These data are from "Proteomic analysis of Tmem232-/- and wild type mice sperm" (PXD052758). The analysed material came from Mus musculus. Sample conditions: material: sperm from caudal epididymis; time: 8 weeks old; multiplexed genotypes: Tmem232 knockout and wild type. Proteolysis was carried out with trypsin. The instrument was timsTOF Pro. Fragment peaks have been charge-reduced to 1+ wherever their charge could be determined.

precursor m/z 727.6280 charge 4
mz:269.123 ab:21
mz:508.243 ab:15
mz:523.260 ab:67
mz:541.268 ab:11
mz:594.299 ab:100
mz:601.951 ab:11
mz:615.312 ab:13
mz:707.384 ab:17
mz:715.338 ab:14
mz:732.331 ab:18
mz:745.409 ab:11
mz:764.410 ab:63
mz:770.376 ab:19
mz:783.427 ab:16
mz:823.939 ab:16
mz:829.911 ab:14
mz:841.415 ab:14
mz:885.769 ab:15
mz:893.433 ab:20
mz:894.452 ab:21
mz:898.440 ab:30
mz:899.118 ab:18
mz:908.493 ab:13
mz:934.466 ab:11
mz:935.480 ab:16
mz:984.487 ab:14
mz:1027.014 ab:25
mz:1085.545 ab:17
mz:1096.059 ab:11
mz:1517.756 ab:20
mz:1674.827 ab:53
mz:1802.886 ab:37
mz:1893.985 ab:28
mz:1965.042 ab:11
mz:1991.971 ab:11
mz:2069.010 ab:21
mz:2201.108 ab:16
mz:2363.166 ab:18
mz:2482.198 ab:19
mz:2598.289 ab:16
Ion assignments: 523.260 = y4 | 594.299 = y5 | 707.384 = y6 | 715.338 = y13++ | 764.410 = y7 | 783.427 = b15++ | 893.433 = y8 | 899.118 = y25+++ | 908.493 = b17++ | 935.480 = b18-NH3++ | 1085.545 = y20-H2O++ | 2201.108 = b21 | 2482.198 = y23-NH3 | 2598.289 = y24
Possible peptides:
1) VIPVHSSHSAPIRPSYSAQEGLAGYQR	fairly confident, 90%
Modifications: none | Formula: C128H199N39O39 | Calculated monoisotopic mass: 2906.4787 Da | Mass error: +1.4 ppm | Backbone bonds with an ion: 10 of 26 | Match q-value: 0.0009 | Protein: Tensin-1 (Tns1, E9Q0S6) | Protein positions: 738-764 | Organism: Mus musculus | Observed mass: 2906.483 Da | Order not fixed by the main ion series: V1-I2, V4-P14, Y16-S17, A18-Q19, G24-R27